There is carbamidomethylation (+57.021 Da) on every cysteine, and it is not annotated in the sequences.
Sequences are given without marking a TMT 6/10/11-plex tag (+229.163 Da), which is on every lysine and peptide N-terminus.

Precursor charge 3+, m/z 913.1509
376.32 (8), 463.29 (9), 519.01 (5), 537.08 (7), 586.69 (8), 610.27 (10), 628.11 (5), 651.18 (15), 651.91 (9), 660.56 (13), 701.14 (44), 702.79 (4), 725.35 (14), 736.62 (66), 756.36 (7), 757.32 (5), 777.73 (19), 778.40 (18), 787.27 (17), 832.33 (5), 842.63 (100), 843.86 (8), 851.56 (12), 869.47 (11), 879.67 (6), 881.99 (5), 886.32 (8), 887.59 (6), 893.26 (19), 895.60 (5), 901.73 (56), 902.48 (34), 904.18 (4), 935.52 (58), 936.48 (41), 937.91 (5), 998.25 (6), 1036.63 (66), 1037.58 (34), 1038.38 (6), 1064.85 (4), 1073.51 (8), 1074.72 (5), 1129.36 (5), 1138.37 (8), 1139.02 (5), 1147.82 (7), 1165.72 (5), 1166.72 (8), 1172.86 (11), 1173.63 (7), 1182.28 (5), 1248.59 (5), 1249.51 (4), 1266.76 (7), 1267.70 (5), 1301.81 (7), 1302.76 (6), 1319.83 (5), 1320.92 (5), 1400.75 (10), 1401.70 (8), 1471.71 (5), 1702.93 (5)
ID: VDPSQIGM[+15.9949]VEVATETPIDFSK
Certainty: almost certain, 99%
Mods: oxidation on M8
Molecular formula: C115[13C]8H199N25[15N]2O40S
Calculated monoisotopic mass: 2736.4297 Da
Mass error: +0.4 ppm
Cleavages seen: 14 of 20
From protein: Narbonolide/10-deoxymethynolide synthase PikA1 (PAPYR_8948, A0ABQ8U9J5)
Residues: 7343-7363
Annotated peaks:
842.63  b14-H2O++
1036.63  y7
736.62  b12++
935.52  y6
901.73  b15++
701.14  b11++
936.48  y6 iso1
1037.58  y7 iso1
778.40  b13-H2O++ or b13-NH3++
787.27  b13++
651.18  b10++
725.35  y4
660.56  y10-H2O++
851.56  b14++ or b6-H2O
869.47  b6
1172.86  b20-H2O++
610.27  y3 or b4-H2O
1400.75  b11
463.29  y2
586.69  b9++
1073.51  b8
1401.70  b11 iso1
376.32  y1
1266.76  y9
1147.82  y19++
756.36  b5
1248.59  y9-H2O
1267.70  y9 iso1
1165.72  y8
1471.71  b12
519.01  y7++
1249.51  y9-H2O iso1

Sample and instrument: Sample species: Paratrimastix pyriformis. Experimental condition: material: cells; tmt channels: differential centrifugation subcellular fractions (LOPIT). Proteins were cut into peptides with trypsin. Instrument used: Orbitrap Fusion. Fragmentation used: CID. Fragment m/z values are accurate only to about 0.5.